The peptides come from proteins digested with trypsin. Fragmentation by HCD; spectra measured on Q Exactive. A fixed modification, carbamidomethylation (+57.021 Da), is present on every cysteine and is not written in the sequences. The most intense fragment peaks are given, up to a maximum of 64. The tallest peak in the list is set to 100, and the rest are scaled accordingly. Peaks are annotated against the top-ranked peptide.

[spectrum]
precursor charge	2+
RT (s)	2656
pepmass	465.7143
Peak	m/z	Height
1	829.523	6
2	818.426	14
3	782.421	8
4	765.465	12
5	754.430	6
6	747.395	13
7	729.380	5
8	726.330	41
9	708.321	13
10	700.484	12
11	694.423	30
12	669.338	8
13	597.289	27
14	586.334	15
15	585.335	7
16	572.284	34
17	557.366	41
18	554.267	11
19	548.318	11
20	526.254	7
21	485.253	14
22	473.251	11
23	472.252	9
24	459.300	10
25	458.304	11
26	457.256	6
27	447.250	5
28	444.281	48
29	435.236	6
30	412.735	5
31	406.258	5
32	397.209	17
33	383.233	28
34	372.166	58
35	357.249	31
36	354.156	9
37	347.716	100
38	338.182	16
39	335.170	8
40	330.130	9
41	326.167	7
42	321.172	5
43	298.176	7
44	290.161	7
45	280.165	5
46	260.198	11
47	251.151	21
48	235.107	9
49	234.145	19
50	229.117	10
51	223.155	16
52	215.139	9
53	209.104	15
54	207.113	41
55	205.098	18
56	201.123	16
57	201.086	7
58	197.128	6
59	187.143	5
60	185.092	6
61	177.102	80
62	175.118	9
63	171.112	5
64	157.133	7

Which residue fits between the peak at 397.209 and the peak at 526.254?
The gap is 129.045, which matches glutamate (E), residue mass 129.043.

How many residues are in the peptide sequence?
Its length is 8 residues.

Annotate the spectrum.
y2 +SK (234.145); y3 +Y (397.209); y4 +E (526.254); y5 +A (597.289); y6 +E (726.330); b2 +GF (205.098); y6-H2O (708.321); a2 (177.102); EAE internal (330.130)

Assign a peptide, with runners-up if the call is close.
GFEAEYSK [confident]